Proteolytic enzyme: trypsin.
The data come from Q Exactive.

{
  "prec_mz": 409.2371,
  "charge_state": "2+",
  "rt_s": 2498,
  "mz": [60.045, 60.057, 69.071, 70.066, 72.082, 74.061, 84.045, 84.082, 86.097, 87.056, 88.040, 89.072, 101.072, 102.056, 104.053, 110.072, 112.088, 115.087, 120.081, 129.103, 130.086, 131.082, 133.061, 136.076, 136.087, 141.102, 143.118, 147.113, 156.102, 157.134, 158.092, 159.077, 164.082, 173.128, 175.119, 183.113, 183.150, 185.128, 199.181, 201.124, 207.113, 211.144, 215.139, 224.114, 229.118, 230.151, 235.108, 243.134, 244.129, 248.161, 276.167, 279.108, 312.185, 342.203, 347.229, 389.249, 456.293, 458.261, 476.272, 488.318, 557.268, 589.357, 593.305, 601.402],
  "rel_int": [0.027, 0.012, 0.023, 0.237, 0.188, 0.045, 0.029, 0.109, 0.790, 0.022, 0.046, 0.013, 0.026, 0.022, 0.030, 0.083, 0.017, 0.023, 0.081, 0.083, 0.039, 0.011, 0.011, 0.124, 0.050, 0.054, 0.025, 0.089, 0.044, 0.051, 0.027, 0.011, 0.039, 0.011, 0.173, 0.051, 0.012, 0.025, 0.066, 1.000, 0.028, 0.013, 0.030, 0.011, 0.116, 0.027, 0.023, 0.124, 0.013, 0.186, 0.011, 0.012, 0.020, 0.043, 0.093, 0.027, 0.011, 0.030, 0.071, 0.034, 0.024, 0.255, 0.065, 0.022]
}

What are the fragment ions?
[(147.113, "y1 +K"), (248.161, "y2 +T"), (347.229, "y3 +V"), (476.272, "y4 +E"), (589.357, "y5 +L"), (229.118, "b2 +DI"), (342.203, "b3 +L"), (129.103, "y1-H2O"), (130.086, "y1-NH3"), (230.151, "y2-H2O"), (458.261, "y4-H2O"), (88.040, "a1"), (201.124, "a2"), (215.139, "LE-CO internal"), (243.134, "LE internal"), (72.082, "Imm-V"), (74.061, "Imm-T"), (84.045, "Imm-E-H2O"), (84.082, "Imm-K-NH3"), (86.097, "Imm-L/I"), (102.056, "Imm-E")]

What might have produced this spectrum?
DILEVTK
How sure: 98%
Other candidates: none in contention

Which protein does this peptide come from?
Probable transaldolase (tal, A1B4Z2), residues 38 to 44.